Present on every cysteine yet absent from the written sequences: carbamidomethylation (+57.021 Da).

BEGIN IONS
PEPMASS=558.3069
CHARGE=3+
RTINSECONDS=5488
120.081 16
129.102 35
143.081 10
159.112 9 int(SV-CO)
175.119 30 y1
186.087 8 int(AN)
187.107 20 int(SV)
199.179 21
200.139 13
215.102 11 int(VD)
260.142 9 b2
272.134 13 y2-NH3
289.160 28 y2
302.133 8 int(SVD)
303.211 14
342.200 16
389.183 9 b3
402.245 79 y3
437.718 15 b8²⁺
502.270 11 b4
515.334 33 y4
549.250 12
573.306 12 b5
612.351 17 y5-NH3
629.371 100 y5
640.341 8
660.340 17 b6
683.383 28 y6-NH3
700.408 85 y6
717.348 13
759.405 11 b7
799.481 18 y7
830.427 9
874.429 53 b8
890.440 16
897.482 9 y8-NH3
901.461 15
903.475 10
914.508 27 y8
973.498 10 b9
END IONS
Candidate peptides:
#1 MKEIASVDVANLINR, 0.98
Error: +0.6 ppm
Observed mass: 1671.899 Da
Order not shown by the fragments: M1-K2

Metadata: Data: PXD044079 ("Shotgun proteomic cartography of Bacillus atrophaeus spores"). The sample under study is from Bacillus atrophaeus ATCC 9372. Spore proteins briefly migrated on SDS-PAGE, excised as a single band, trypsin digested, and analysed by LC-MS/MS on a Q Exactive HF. Conditions of this sample: strain: ATCC 9372; material: spores; extract: SDS-PAGE single band, trypsin digest. Proteolysis was carried out with trypsin. Acquired on Q Exactive HF.